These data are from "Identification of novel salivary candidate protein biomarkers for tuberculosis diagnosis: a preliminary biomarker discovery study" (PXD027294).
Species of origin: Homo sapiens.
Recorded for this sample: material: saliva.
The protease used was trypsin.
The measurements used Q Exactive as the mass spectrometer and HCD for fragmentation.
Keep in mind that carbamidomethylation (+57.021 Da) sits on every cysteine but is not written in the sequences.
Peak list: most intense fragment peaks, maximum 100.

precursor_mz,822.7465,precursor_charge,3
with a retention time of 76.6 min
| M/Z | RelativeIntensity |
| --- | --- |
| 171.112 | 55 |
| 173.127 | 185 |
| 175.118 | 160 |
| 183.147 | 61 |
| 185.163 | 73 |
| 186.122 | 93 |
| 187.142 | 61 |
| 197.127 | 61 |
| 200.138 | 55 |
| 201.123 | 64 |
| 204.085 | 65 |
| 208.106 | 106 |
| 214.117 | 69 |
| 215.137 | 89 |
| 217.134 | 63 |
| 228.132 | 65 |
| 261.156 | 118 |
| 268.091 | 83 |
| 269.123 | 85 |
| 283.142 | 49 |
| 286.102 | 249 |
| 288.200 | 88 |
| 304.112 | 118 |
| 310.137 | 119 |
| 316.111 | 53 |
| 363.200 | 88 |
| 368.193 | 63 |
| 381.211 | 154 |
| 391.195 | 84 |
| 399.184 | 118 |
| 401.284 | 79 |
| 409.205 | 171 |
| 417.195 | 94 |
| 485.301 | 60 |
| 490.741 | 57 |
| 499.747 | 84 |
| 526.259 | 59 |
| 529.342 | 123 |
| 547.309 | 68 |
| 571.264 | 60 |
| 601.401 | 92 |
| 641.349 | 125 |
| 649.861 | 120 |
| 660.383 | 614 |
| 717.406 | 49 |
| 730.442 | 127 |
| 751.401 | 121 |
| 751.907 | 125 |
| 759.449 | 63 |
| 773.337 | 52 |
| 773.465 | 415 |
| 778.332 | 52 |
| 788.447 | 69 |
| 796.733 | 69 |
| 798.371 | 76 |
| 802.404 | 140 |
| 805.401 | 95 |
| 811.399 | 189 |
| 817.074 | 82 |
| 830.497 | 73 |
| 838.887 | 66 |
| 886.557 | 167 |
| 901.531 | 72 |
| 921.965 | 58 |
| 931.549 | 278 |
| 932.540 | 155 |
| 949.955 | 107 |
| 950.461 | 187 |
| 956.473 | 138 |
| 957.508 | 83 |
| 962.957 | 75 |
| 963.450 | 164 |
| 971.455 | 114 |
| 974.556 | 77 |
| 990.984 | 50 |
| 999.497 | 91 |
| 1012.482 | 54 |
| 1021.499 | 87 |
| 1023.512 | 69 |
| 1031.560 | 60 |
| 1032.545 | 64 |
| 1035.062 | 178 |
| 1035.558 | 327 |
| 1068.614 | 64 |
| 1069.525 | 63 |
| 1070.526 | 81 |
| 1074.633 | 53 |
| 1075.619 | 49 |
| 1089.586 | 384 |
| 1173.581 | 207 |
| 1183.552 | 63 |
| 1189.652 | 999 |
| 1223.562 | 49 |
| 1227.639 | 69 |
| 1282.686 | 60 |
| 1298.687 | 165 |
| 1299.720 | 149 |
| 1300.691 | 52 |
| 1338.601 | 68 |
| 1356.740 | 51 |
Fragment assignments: 409.21 [b4-NH3]; 963.45 [y16-NH3(2+) M+1]; 175.12 [y1]; 730.44 [y6]; 310.14 [b3-NH3]; 971.46 [y16(2+)]; 208.11 [b2-H2O]; 805.40 [y13-NH3(2+)]; 601.40 [y5]; 288.20 [y2]; 817.07 [parent-NH3(3+)]; 1070.53 [y18(2+)]; 401.28 [y3]; 974.56 [y8]; 962.96 [y16-NH3(2+)]; 547.31 [y9-H2O(2+)]; 1012.48 [y17-NH3(2+)]; 1223.56 [b11-NH3]
Call: QPTVVGEEWVDDHSR[Deamidated]ETVILR [0.40]
Measured neutral mass: 2465.218 Da